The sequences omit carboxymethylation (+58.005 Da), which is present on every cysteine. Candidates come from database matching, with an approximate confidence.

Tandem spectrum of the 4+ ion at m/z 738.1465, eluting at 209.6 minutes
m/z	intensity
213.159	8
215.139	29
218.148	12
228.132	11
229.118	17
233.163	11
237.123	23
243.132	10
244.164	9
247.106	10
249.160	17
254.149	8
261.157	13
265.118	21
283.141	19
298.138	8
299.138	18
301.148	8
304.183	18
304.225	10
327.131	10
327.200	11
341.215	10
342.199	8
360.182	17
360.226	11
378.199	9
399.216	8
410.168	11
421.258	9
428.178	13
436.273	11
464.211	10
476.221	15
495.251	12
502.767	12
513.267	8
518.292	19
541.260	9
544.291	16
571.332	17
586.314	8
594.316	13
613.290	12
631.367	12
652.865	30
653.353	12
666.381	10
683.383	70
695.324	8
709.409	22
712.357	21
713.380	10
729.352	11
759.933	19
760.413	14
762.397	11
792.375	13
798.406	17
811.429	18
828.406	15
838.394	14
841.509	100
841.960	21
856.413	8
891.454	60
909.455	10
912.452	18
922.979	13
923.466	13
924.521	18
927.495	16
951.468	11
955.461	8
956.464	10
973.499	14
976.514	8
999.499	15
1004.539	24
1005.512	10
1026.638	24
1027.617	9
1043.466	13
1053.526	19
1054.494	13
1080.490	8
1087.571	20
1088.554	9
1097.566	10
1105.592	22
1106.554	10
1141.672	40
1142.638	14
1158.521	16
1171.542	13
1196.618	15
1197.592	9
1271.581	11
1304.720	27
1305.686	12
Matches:
* VPGPKDPAELTYYTLYN[+0.9840]GKPLLGTAAAK	probable
Modifications: deamidation on N17; Cleavages seen: 16 of 27; Observed mass: 2948.557 Da; Order not shown by the fragments: P2-G3, P4-D6, P7-E9, G18-K19, P20-L21, G23-T24, A27-K28
Assigned peaks: 841.509 y9, 891.454 b9, 1141.672 y12, 652.865 y13^2, 1304.720 y13, 1004.539 b10, 1026.638 y11, 1105.592 b11, 709.409 y14^2, 1087.571 b11-H2O, 759.933 y15^2, 518.292 y6, 811.429 b22^3, 571.332 y12^2, 544.291 b11-H2O^2, 973.499 y18^2, 594.316 b6, 428.178 TYY internal, 922.979 y17^2, 502.767 b10^2, 631.367 y7, 218.148 y2, 410.168 TYY-H2O internal, 360.226 y4, 713.380 y27^4, 464.211 YN[+0.9840]GK internal, 378.199 LTY internal, 1088.554 b11-NH3, 421.258 y9^2, 254.149 b3, 298.138 PAE internal, 301.148 N[+0.9840]GK internal

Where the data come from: Species in the dataset: Callithrix jacchus and Mus musculus. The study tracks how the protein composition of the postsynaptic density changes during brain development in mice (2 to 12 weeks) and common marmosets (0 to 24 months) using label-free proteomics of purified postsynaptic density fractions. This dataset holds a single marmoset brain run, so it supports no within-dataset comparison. Sample details: health: normal; time: adult; extract: postsynaptic density fraction. Proteolysis was carried out with trypsin. MS2 spectra: HCD, acquired on Q Exactive HF-X.